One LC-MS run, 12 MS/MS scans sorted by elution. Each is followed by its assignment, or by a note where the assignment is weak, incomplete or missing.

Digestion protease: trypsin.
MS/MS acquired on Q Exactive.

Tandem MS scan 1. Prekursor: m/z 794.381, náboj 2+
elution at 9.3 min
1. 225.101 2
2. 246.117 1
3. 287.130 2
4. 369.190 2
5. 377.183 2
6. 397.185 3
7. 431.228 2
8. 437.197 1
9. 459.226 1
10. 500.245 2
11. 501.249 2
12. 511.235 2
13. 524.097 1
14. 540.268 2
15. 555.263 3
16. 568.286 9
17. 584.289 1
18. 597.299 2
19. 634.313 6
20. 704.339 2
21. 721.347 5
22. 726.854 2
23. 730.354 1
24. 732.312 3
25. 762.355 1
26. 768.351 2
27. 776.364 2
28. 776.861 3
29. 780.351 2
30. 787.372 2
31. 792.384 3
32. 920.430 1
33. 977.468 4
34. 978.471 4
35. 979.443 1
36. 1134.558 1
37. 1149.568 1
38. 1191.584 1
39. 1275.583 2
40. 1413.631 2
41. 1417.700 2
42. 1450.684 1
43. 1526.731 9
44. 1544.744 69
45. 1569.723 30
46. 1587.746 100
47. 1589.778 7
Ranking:
* HSATGR[+0.9840]GQASSAVSDR	35%
* something unlisted	65%
Observed mass: 1586.747 Da
Peaks accounted for: precursor 1587.746, y6 634.313, y7 721.347, y10 iso1 978.471, y10 977.468, b4 397.185, y8 792.384, b15 1413.631, y13-NH3 1275.583, y3 377.183, a4 369.190, b2 225.101, y15 1450.684, y11 1134.558, y9 920.430, y12 1191.584, y4-NH3 459.226

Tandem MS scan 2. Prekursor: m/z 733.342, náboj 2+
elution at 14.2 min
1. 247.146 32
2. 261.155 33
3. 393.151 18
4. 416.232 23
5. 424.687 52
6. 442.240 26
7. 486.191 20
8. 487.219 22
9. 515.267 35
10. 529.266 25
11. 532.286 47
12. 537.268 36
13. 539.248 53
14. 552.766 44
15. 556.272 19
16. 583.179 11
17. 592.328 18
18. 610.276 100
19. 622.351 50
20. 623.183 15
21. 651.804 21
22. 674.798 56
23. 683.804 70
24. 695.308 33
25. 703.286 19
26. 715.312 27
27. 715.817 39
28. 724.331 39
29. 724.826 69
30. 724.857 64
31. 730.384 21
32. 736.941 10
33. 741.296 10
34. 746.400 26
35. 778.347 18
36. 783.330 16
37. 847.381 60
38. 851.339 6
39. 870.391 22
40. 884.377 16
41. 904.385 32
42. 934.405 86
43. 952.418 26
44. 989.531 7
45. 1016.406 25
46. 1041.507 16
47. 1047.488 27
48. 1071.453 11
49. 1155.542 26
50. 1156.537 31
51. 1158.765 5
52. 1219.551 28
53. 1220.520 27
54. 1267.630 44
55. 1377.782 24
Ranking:
* VFN[+0.9840]GLSNM[+15.9949]GSHTGK	98%
Molecular formula: C61H96N18O22S; Observed mass: 1464.669 Da; Residues the ladder does not order: N7-G9, H11-K14
Peaks accounted for: y12²⁺ 610.276, y9 934.405, y13²⁺ 683.804, precursor-NH3²⁺ 724.826, y8 847.381, y13-H2O²⁺ 674.798, b5 532.286, y11²⁺ 552.766, precursor-H2O²⁺ 724.331, b2 247.146, y12-CH4SO iso1 1156.537, y12 1219.551, y10 1047.488, y7-H2O 715.312, y4 442.240, y12-CH4SO 1155.542, y5 529.266

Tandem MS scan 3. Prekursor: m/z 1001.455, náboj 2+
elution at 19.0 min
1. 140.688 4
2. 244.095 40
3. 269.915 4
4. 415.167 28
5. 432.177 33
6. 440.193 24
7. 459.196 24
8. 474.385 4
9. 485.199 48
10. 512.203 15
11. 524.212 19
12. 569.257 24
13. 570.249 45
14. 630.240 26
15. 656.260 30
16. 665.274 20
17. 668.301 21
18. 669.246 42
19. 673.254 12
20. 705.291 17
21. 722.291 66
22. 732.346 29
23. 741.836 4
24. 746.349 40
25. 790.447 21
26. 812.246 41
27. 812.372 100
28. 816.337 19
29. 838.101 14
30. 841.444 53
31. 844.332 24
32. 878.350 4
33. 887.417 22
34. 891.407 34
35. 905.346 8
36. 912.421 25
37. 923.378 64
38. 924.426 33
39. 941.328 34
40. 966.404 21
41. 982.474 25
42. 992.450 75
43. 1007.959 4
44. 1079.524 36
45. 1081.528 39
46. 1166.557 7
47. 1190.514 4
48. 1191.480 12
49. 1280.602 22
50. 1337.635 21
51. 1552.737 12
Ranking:
* STSSSAGSGGGSPAVGSVC[+57.0215]YAR	90%
Molecular formula: C79H128N26O33S; Observed mass: 2000.895 Da; Cleavage: one end was not made by the enzyme; Residues the ladder does not order: S1-S5, A6-S8, A14-V15, G16-V18, C19-R22
Peaks accounted for: y7 812.372, precursor-H2O²⁺ 992.450, b9 722.291, b12 923.378, y10 1079.524, b5-H2O 432.177, y16-H2O²⁺ 732.346, y9 982.474, y4 569.257, y13 1280.602, y14 1337.635, b8 665.274, y17 1552.737, b12-H2O 905.346, y11 1166.557, b15 1190.514

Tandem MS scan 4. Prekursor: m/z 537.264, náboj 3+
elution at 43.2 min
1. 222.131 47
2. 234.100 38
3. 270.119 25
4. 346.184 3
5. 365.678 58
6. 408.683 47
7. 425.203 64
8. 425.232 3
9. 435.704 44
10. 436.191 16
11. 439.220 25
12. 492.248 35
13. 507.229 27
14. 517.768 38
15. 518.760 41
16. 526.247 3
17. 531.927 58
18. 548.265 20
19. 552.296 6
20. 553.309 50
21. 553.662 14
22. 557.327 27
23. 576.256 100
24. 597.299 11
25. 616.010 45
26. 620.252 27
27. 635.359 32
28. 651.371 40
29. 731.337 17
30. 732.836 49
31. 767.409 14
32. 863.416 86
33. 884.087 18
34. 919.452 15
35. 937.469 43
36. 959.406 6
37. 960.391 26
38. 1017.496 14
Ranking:
* GSHFFPGNN[+0.9840]VIYEK	55%
* GSHFFPGN[+0.9840]NVIYEK	20%
* something unlisted	25%
Observed mass: 1608.770 Da
Peaks accounted for for the first candidate: b5 576.256, y7-NH3 863.416, y8 937.469, y5 651.371, y9²⁺ 517.768, y3 439.220, a5 548.265, y8-H2O 919.452, y9-NH3 1017.496, y4 552.296, b9 959.406

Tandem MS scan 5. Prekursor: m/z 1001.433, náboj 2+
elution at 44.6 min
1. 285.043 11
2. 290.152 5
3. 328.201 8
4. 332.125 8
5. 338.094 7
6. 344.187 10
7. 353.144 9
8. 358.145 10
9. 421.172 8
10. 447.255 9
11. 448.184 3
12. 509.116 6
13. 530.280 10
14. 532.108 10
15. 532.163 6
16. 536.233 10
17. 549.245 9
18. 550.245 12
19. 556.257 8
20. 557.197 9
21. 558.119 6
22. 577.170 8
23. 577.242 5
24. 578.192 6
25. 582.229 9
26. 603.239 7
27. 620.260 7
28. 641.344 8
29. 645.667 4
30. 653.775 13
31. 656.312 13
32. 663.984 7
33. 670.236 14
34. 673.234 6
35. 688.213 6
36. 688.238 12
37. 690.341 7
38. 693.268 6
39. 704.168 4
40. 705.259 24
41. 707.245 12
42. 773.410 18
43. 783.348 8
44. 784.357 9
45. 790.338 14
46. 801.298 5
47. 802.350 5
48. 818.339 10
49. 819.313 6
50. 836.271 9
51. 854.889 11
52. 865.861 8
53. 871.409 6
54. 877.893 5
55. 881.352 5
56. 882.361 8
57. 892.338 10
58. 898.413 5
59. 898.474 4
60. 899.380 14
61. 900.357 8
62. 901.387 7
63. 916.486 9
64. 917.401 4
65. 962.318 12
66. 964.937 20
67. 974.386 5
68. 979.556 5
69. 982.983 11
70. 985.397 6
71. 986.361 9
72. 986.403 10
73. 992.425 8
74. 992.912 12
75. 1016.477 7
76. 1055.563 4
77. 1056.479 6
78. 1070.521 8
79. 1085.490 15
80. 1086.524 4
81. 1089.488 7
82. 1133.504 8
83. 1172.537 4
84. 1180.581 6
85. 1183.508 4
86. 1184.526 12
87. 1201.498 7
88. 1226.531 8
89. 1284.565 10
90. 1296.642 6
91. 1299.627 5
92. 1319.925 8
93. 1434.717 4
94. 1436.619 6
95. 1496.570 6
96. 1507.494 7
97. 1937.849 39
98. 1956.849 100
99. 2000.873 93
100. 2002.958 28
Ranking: no reliable match
Observed mass: 2000.851 Da

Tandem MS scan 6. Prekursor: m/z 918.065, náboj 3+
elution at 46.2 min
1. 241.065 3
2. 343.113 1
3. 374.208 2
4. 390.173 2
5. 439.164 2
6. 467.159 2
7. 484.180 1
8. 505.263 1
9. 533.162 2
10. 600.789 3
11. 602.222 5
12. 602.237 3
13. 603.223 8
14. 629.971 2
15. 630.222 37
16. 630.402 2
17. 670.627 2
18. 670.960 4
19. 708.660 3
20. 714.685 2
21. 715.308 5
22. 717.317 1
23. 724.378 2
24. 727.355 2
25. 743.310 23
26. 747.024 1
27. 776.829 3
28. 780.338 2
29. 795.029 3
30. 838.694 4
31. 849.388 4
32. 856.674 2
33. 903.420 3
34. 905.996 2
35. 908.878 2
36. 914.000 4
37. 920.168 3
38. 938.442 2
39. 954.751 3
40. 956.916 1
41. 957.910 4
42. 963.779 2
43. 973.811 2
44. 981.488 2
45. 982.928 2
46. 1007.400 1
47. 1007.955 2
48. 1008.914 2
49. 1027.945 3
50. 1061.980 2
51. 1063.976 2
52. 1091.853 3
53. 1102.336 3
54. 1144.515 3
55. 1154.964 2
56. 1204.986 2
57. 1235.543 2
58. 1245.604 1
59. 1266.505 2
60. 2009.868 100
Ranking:
* C[+39.9949]PEPYLPPPC[+57.0215]PPEHC[+57.0215]PPPPC[+57.0215]QDK	40%
* something unlisted	60%
Observed mass: 2751.173 Da
Peaks accounted for: y17 2009.868, b5 630.222, b6 743.310, b2 241.065, y20³⁺ 795.029, a4 439.164, y18²⁺ 1061.980, b4 467.159, y8 938.442, y10 1235.543, int. PYL 374.208, y16²⁺ 956.916

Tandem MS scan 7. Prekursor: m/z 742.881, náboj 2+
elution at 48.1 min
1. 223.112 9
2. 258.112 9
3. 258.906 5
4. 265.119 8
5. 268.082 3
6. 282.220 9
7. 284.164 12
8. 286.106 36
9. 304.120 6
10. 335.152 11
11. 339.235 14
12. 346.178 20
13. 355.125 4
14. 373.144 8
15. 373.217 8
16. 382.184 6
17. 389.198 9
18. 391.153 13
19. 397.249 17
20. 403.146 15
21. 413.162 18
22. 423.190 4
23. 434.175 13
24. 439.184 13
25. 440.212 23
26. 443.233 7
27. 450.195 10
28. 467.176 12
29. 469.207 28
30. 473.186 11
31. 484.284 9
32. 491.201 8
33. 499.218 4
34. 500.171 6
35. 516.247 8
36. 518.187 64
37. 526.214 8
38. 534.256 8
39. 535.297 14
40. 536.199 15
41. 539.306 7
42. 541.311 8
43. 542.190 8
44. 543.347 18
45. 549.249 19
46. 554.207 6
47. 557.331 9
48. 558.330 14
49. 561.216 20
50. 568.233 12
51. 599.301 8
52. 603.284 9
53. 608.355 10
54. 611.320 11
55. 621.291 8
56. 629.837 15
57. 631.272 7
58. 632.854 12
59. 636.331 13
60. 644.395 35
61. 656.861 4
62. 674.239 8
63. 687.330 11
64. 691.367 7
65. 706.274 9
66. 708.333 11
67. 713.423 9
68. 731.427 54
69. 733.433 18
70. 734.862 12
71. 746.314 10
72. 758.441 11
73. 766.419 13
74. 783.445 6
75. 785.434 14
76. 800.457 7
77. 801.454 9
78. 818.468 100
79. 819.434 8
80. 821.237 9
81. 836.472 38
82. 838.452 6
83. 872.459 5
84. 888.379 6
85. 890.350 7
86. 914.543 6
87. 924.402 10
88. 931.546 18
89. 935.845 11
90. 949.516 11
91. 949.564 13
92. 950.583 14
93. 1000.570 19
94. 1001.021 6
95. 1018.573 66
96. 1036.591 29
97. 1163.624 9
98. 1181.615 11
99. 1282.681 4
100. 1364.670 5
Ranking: none found
Observed mass: 1483.747 Da

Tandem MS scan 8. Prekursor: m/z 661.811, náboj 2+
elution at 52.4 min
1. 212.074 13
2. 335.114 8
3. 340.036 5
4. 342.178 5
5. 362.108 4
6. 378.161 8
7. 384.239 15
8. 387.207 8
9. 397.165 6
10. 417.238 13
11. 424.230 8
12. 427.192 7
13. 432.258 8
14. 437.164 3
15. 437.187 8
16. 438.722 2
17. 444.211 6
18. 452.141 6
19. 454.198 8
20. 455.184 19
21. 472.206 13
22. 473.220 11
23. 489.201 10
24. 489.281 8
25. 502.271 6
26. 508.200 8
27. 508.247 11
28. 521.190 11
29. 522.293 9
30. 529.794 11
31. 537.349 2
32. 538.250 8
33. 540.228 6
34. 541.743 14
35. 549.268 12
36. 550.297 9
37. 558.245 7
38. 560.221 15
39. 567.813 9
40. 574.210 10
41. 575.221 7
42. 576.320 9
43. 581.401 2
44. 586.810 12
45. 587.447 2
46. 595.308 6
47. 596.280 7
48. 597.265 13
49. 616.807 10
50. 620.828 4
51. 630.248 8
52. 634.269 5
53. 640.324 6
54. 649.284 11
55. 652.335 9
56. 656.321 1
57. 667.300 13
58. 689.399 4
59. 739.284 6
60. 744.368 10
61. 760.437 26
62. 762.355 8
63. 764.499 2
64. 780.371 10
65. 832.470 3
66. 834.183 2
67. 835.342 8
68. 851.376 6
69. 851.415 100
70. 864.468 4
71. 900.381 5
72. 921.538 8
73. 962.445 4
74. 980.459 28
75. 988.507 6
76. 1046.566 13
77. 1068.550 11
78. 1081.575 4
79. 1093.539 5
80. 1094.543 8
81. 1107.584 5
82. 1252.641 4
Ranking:
* N[+0.9840]NLEALEDFEK	50%
* NN[+0.9840]LEALEDFEK	50%
Observed mass: 1321.607 Da
Peaks accounted for for the first candidate: y7 851.415, y8 980.459, b4-NH3 455.184, b4 472.206, y5 667.300, y5-H2O 649.284, int. EDFE 521.190, y6 780.371, y6-H2O 762.355, b4-H2O 454.198, y4 538.250, a4 444.211, y9 1093.539, b8 900.381, y8-H2O 962.445, b6 656.321

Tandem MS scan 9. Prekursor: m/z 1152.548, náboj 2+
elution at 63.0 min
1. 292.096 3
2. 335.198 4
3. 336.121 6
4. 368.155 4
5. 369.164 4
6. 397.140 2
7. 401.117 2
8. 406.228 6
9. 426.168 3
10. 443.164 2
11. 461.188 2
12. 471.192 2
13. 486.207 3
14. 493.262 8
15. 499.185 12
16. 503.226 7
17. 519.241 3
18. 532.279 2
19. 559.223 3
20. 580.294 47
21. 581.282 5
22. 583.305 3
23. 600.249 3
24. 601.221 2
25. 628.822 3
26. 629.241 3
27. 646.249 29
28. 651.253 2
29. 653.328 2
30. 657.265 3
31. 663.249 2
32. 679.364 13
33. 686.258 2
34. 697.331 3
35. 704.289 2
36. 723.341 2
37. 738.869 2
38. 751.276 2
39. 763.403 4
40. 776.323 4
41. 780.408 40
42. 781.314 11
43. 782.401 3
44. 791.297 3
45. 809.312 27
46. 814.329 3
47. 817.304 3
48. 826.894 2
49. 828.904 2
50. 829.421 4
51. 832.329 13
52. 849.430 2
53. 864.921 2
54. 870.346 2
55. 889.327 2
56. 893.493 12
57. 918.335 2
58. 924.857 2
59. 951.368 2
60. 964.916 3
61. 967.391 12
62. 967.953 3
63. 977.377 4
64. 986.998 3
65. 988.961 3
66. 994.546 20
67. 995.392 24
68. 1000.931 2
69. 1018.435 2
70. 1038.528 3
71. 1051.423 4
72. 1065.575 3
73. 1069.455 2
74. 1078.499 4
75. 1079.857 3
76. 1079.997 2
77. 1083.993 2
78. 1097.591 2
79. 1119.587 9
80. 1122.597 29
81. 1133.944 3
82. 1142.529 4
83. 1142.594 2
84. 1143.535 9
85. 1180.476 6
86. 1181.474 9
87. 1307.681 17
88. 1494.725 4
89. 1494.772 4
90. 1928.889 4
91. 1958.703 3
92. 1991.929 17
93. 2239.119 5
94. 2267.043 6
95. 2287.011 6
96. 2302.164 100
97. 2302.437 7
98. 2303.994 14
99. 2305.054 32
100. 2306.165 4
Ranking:
* RQNGTEDESYEYRPRSSTK as its M+1 isotope	35%
* RQN[+0.9840]GTEDESYEYRPRSSTK	5%
* something unlisted	60%
Observed mass: 2303.081 Da (M+1 peak)
Peaks accounted for for the first candidate: y8 994.546, precursor-NH3²⁺ 1143.535, b10 iso1 1181.474, b10 1180.476, y3 335.198, y17-H2O²⁺ 1000.931

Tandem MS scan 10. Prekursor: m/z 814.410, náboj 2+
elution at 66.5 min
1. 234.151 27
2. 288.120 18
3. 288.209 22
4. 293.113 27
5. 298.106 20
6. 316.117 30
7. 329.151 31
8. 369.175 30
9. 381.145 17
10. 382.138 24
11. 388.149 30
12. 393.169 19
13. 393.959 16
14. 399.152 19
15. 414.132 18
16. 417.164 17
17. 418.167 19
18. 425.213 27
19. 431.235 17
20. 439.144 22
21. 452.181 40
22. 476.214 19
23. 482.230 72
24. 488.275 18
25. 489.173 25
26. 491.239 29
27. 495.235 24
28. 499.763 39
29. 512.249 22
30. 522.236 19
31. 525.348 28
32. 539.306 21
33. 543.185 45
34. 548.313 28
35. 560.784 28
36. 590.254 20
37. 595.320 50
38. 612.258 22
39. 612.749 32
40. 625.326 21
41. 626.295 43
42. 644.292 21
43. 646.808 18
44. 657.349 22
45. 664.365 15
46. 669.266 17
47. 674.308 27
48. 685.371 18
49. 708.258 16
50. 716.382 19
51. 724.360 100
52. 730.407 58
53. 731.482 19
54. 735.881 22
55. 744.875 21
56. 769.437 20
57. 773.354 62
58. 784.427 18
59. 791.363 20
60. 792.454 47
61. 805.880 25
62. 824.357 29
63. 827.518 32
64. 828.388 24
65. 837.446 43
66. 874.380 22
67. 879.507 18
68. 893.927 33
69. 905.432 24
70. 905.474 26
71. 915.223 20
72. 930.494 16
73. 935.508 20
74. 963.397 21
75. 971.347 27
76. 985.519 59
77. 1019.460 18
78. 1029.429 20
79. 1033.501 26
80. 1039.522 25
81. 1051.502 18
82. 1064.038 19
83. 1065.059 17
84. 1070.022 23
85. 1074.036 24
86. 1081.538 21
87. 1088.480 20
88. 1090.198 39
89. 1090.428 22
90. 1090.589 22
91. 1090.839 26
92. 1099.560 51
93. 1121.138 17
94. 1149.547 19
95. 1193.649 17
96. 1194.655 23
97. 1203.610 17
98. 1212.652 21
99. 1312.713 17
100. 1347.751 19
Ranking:
* Q[+0.9840]GETLNFLEIGYSR	95%
Molecular formula: C72H110N18O25; Observed mass: 1626.805 Da; Residues the ladder does not order: Q1-E3, L5-N6, Y12-R14
Peaks accounted for: y6 724.360, y4 482.230, b7-H2O 773.354, y5 595.320, y7 837.446, b3 316.117, y3 425.213, b9 1033.501, precursor-NH3²⁺ 805.880, y10-H2O iso1 1194.655, b6 644.292, y9-NH3 1081.538, b3-H2O 298.106, b7 791.363, b4-H2O 399.152, a3 288.120, b4 417.164, y10-H2O 1193.649, y11 1312.713, b11 1203.610

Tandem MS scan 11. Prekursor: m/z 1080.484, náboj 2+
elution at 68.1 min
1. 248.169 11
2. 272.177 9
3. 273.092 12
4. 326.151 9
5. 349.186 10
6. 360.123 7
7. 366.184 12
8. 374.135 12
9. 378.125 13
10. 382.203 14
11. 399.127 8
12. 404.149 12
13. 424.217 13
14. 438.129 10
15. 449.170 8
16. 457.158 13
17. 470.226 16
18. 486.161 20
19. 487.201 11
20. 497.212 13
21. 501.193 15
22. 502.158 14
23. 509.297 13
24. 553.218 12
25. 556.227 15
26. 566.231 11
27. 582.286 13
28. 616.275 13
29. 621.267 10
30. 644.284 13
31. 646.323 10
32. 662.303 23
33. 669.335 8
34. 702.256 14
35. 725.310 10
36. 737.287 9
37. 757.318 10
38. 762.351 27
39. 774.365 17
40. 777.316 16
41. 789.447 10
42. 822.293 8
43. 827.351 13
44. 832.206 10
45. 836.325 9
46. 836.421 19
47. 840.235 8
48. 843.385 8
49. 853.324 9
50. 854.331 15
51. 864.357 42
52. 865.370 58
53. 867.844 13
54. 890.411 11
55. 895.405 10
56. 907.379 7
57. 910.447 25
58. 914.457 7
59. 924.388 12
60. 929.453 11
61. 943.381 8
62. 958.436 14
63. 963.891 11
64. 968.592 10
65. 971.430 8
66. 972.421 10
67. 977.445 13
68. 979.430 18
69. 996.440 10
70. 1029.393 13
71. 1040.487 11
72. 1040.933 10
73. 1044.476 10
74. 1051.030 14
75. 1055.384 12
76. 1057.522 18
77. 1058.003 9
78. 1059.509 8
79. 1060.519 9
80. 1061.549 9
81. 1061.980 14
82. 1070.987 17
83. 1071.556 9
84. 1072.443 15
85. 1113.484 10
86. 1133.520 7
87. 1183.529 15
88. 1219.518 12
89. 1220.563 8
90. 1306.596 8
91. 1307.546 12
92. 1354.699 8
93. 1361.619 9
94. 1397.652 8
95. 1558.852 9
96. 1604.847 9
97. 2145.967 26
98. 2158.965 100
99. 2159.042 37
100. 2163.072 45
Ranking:
* GYFN[+0.9840]EELSEILSDPSDDTK	55%
* GYFNEELSEILSDPSDDTK as its M+1 isotope	5%
* something unlisted	40%
Observed mass: 2158.953 Da
Peaks accounted for for the first candidate: y8 864.357, y6 662.303, y7 777.316, b10 1183.529, y6-H2O 644.284, y9 977.445, y12 1306.596

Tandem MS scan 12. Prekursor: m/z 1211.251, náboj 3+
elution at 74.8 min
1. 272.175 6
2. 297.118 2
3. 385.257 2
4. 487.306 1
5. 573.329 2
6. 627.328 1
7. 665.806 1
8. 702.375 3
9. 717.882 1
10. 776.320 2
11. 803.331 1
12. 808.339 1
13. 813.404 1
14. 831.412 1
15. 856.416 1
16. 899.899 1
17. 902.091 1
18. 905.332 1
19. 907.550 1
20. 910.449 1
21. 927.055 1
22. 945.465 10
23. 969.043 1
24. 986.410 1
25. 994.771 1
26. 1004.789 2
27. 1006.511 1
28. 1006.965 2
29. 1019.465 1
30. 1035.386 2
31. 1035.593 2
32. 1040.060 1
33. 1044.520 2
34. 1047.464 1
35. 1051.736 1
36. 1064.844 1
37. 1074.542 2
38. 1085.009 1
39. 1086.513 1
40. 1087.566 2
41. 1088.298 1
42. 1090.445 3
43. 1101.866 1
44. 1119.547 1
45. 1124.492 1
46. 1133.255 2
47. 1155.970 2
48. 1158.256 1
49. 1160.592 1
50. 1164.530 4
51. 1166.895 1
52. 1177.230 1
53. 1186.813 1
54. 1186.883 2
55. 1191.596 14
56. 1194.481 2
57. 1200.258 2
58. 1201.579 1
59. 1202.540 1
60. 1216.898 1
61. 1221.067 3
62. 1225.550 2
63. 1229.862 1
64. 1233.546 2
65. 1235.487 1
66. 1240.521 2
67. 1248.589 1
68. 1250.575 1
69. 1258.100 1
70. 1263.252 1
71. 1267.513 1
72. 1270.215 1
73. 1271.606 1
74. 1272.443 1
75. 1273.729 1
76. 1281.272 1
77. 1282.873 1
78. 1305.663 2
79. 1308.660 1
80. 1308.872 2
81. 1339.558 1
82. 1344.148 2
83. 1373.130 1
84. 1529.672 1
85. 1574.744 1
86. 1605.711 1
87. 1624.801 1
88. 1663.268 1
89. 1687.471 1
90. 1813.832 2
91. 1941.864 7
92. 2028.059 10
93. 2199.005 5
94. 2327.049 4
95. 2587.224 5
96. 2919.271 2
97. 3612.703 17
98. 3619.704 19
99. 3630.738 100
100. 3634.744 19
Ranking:
* YLC[+57.0215]GAHSDGQLQEGSPIQAWQLFVNEESTIPR as its M+1 isotope	90%
Molecular formula: C159H240N44O52S; Observed mass: 3630.731 Da (M+1 peak); Residues the ladder does not order: Y1-L11, E13-S15, P16-I17, S28-T29, P31-R32
Peaks accounted for: precursor 3630.738, y10 1191.596, y17 2028.059, y8 945.465, b18 1941.864, y2 272.175, b23 2587.224, b20 2199.005, b21 2327.049, y6 702.375, y9 1044.520, b19²⁺ 1006.965, y3 385.257, b17 1813.832, y5 573.329, y7-H2O 813.404, b11 1202.540, b12²⁺ 665.806, y7 831.412